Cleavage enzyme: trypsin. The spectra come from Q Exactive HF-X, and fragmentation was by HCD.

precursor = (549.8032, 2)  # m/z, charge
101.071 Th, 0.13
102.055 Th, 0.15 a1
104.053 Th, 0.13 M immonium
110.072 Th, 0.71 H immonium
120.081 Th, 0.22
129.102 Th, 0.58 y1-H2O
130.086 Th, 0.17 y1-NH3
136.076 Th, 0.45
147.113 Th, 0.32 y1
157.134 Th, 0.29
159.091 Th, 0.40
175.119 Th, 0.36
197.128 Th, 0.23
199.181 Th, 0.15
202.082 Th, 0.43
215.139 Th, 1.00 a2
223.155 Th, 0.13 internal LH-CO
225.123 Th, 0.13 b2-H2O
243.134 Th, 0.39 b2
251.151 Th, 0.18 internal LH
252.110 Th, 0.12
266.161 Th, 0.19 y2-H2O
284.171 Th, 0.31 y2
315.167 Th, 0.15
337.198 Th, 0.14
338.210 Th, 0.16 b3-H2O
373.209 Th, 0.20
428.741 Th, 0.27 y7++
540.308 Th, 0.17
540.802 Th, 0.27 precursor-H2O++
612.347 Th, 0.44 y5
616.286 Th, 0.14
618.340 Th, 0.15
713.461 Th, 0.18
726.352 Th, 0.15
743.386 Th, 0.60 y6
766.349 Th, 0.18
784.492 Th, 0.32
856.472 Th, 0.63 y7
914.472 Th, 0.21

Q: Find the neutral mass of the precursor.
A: 1097.592 Da, from (m/z − 1.00728) × 2.

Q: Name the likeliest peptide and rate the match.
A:
#1 EILMNTLHK: 99%

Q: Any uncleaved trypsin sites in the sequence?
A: No missed sites.

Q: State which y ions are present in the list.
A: y1, y2, y5, y6 and y7.

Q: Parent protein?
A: von Willebrand factor A domain-containing protein 8 (Vwa8, Q8CC88), residues 1013 to 1021.